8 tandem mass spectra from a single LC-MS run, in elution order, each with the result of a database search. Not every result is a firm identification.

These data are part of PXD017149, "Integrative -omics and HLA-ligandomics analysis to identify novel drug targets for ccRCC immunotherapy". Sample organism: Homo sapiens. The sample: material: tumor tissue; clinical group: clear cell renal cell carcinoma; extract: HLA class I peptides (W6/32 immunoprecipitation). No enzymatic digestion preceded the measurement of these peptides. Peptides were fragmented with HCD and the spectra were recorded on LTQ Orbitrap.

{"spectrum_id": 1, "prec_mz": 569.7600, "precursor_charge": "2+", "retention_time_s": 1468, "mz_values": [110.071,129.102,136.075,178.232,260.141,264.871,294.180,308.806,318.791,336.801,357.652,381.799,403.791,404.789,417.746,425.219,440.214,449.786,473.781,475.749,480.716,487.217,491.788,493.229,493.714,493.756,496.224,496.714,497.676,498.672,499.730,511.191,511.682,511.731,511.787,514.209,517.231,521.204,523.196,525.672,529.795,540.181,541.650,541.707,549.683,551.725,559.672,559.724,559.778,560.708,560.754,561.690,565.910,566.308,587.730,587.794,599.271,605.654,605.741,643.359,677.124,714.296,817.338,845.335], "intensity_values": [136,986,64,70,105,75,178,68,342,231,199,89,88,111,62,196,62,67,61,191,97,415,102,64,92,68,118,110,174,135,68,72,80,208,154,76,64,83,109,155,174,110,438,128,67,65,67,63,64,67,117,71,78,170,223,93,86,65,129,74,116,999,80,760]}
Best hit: SRHSMDMKF - 99%
Modifications: none | Precursor mass error: -0.4 ppm | Backbone bonds with an ion: 4 of 8 | Measured neutral mass: 1137.505 Da
Annotation:
  110.071 H immonium
  294.180 y2
  357.652 b6 2+
  425.219 y3
  487.217 b8 2+
  560.754 p-H2O 2+
  599.271 b5
  714.296 b6
  817.338 a7
  845.335 b7

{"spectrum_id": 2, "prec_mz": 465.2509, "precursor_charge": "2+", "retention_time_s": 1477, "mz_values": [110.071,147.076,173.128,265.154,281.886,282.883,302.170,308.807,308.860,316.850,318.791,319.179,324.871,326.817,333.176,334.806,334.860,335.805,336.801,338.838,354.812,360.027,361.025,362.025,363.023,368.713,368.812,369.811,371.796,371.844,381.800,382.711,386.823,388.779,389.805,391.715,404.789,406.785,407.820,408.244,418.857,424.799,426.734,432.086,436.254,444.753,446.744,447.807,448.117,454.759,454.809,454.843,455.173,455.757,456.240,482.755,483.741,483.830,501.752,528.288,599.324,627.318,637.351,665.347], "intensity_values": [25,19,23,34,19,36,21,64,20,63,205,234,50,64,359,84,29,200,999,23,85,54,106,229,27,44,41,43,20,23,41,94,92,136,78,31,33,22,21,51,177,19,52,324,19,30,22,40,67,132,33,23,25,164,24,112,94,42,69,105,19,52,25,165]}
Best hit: GRSAVGHVF - 80%
Measured neutral mass: 928.487 Da
Annotation:
  110.071 H immonium
  265.154 y2
  333.176 b7 2+
  382.711 b8 2+
  456.240 p-H2O 2+
  528.288 b6
  637.351 a7
  665.347 b7

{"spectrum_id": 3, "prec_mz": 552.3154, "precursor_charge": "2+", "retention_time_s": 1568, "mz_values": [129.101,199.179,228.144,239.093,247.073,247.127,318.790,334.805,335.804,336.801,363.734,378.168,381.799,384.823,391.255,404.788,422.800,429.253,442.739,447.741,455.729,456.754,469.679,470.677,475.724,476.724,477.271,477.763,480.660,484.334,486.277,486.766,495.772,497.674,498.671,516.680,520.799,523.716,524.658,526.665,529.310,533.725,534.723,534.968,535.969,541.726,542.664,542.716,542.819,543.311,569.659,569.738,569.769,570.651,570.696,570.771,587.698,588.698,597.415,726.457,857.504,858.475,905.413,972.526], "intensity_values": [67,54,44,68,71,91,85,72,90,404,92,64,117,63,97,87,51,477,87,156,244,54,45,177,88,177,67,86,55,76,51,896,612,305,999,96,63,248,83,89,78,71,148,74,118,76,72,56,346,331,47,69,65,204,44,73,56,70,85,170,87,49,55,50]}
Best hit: ARKKLEMDL - 99%
Modifications: none | Precursor mass error: -0.6 ppm | Backbone bonds with an ion: 6 of 8 | Measured neutral mass: 1102.616 Da
Annotation:
  228.144 b2
  247.127 y2
  363.734 b6 2+
  378.168 y3
  429.253 b7 2+
  477.763 b8-H2O 2+
  484.334 b4
  486.766 b8 2+
  543.311 p-H2O 2+
  597.415 b5
  726.457 b6
  857.504 b7
  858.475 y7-H2O
  972.526 b8

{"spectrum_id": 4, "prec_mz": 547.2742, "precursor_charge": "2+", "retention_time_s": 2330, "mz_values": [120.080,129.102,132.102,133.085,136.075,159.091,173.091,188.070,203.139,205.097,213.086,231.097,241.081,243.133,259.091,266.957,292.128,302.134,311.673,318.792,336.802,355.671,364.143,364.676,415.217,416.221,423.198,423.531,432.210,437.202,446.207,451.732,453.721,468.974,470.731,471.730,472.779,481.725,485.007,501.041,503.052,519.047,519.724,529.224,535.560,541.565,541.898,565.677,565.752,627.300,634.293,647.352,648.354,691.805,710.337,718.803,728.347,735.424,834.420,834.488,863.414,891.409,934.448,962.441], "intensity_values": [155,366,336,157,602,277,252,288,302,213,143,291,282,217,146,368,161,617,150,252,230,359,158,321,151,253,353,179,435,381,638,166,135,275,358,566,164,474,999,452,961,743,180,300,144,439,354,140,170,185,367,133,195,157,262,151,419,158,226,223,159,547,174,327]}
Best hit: GRHEFTYAL - 98%
Modifications: none | Precursor mass error: -1.3 ppm | Backbone bonds with an ion: 4 of 8 | Measured neutral mass: 1092.534 Da
Annotation:
  120.080 F immonium
  132.102 y1
  136.075 Y immonium
  203.139 y2
  355.671 b6-H2O 2+
  364.676 b6 2+
  437.202 b7-H2O 2+
  446.207 b7 2+
  481.725 b8 2+
  627.300 b5
  710.337 b6-H2O
  728.347 b6
  863.414 a7
  891.409 b7
  934.448 a8
  962.441 b8

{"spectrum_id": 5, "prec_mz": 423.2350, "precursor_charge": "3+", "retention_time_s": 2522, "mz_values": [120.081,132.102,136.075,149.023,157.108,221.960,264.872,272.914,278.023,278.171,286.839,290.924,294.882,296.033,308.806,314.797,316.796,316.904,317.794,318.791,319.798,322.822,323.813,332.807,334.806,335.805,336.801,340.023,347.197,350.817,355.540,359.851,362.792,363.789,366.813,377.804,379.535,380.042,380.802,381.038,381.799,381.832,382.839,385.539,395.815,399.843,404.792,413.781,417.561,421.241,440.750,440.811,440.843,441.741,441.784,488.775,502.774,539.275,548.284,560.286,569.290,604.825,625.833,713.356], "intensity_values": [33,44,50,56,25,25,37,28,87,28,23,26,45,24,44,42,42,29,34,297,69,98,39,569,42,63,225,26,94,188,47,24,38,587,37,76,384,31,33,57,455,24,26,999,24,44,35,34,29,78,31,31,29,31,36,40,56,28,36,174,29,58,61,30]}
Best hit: RRLEFRYDL - 80%
Measured neutral mass: 1266.683 Da
Annotation:
  120.081 F immonium
  132.102 y1
  136.075 Y immonium
  157.108 b2 2+
  278.171 b4 2+
  417.561 p-NH3 3+
  421.241 b6-NH3 2+
  502.774 b7-NH3 2+
  548.284 y4-H2O
  560.286 b8-NH3 2+
  713.356 y5

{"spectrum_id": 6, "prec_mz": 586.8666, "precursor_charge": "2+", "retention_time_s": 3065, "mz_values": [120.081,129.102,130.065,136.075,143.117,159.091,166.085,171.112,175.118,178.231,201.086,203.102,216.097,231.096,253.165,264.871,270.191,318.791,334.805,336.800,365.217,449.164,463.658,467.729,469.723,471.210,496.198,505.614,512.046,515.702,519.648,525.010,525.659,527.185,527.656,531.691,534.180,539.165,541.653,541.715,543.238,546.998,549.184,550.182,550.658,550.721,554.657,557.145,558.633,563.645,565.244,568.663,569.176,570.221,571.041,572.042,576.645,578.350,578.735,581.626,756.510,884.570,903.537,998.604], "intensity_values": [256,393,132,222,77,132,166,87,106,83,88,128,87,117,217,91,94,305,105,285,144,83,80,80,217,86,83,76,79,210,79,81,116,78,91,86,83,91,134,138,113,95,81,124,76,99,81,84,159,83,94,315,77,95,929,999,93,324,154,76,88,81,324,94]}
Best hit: IRFILIQNR - 90%
Modifications: none | Precursor mass error: -0.3 ppm | Backbone bonds with an ion: 4 of 8 | Measured neutral mass: 1171.719 Da
Annotation:
  120.081 F immonium
  175.118 y1
  253.165 b2-NH3
  270.191 b2
  578.350 p-NH3 2+
  756.510 b6
  884.570 b7
  903.537 y7
  998.604 b8

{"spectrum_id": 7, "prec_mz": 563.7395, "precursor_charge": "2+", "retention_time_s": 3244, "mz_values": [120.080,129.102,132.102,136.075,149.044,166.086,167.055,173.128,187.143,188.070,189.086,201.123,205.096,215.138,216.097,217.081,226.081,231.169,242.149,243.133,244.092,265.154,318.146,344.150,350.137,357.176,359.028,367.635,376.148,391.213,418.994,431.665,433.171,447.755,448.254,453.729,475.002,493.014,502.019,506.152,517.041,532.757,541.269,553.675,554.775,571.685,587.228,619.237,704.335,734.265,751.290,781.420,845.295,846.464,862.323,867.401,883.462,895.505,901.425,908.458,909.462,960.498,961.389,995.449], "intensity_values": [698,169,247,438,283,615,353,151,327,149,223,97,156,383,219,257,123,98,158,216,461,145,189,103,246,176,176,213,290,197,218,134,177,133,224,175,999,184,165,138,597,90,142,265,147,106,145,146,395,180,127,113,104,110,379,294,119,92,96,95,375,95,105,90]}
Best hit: NEIDDM[Oxidation]QVF - 99%
Modifications: oxidation on M6 | Precursor mass error: -0.3 ppm | Backbone bonds with an ion: 6 of 8 | Measured neutral mass: 1125.464 Da
Annotation:
  120.080 F immonium
  166.086 y1
  216.097 a2
  226.081 b2-H2O
  244.092 b2
  265.154 y2
  357.176 b3
  506.152 int. DDM[Oxidation]Q
  587.228 b5
  734.265 b6
  845.295 b7-NH3
  862.323 b7
  961.389 b8

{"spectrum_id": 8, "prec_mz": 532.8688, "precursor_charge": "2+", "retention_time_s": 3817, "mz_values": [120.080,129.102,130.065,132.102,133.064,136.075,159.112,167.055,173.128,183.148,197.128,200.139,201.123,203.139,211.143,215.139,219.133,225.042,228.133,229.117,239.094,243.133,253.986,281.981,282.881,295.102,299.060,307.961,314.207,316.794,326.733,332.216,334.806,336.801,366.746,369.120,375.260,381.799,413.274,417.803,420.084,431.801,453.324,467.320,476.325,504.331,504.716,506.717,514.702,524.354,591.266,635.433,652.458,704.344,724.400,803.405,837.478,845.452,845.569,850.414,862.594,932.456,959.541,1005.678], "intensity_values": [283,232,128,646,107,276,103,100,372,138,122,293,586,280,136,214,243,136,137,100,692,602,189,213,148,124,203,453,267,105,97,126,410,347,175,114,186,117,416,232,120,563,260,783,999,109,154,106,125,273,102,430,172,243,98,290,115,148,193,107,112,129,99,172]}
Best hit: RRLLIPLAL - 70%
Measured neutral mass: 1063.723 Da
Annotation:
  132.102 y1
  203.139 y2
  326.733 b5 2+
  366.746 b6-NH3 2+
  375.260 b6 2+
  413.274 y4
  431.801 b7 2+
  467.320 b8 2+
  524.354 p-NH3 2+
  635.433 b5-NH3
  652.458 b5
  845.569 b7-NH3
  862.594 b7